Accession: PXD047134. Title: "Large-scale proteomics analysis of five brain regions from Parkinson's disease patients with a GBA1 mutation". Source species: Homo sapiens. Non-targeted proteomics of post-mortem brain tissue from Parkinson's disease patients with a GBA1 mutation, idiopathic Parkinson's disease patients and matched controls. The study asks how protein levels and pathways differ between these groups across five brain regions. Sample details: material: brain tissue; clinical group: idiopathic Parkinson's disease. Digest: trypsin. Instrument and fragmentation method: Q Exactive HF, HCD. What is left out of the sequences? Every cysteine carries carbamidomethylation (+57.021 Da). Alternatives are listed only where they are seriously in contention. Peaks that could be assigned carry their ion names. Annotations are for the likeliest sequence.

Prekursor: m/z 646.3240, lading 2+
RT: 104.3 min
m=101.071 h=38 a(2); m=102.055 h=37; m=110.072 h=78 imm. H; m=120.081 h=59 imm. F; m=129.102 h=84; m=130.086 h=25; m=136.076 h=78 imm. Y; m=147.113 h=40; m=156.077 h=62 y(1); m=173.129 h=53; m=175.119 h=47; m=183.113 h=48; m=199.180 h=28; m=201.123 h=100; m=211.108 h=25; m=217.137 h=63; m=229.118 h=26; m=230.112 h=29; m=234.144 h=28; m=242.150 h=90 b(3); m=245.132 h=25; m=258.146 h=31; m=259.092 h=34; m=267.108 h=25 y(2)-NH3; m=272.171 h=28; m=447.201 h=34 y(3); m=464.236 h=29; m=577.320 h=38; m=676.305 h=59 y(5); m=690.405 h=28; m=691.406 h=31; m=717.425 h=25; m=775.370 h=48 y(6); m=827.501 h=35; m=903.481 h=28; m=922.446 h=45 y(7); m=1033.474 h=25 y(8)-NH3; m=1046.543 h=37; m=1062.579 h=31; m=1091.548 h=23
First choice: GAIQFVTQYQH, probability 0.99
Elemental formula: C59H86N16O17
Monoisotopic mass: 1290.6357 Da
Mass error: -1.7 ppm
Explained intensity: 38%
Cleavages seen: 6 of 10
Source protein: Protein transport protein Sec23A (SEC23A, Q15436)
Position in protein: 477-487
Observed mass: 1290.633 Da
Specificity: one end was not made by the enzyme
Order taken from the database: G1-I3, T7-Q8, Y9-Q10